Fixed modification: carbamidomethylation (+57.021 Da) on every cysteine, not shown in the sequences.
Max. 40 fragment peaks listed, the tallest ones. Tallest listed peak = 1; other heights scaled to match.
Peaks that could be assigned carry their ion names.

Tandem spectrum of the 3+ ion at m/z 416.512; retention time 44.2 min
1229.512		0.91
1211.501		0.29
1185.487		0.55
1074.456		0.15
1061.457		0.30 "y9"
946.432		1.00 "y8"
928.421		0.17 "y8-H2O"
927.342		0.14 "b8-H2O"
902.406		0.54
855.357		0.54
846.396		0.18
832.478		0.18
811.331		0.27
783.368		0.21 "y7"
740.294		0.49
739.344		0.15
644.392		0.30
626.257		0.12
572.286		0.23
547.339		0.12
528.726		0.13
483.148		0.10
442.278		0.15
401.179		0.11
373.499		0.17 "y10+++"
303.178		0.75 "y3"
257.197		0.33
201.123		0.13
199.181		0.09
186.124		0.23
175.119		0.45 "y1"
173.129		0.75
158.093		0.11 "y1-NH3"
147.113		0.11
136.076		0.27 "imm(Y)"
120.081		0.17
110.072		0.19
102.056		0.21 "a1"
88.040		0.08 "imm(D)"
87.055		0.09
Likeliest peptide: EGDYITLDGAR and a calcium ion in place of two protons (+37.947 Da), position not fixed by the fragments
Probability correct: 0.90
Neutral mass: 1246.514 Da

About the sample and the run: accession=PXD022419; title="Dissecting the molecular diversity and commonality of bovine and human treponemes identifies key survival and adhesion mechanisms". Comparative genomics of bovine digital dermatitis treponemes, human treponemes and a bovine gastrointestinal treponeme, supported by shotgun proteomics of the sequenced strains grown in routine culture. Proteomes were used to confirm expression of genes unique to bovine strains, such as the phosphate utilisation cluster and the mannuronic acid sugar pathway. Protein cleavage by trypsin. Spectrometer: Q Exactive.